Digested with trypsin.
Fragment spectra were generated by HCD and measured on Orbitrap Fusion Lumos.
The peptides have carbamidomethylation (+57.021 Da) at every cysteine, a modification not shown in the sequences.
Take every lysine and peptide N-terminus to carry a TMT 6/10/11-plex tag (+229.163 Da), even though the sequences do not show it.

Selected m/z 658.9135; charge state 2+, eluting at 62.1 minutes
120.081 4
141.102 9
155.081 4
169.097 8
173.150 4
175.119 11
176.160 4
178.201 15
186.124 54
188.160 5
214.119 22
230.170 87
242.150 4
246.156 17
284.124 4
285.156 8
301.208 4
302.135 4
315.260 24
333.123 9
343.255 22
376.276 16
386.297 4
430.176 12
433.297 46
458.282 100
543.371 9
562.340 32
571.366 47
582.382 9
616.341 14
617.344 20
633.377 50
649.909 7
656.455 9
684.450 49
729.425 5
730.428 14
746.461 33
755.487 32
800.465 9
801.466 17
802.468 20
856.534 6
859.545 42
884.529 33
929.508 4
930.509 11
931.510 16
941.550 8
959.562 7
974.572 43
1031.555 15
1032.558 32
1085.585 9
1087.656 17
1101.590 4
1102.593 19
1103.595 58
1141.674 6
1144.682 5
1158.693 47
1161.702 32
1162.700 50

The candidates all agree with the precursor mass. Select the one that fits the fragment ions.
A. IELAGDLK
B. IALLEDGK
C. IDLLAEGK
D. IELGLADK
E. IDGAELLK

Option C: IDLLAEGK.

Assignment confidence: near certain
Peak annotations: {"376.276": "y1+ +K", "433.297": "y2+ +G", "562.340": "y3+ +E", "633.377": "y4+ +A", "746.461": "y5+ +L", "859.545": "y6+ +L", "974.572": "y7+ +D", "343.255": "b1+ +I", "458.282": "b2+ +D", "571.366": "b3+ +L", "684.450": "b4+ +L", "755.487": "b5+ +A", "884.529": "b6+ +E", "941.550": "b7+ +G", "315.260": "a1+", "543.371": "a3+", "656.455": "a4+", "856.534": "a6+", "649.909": "prec-H2O++", "230.170": "cleaved tag"}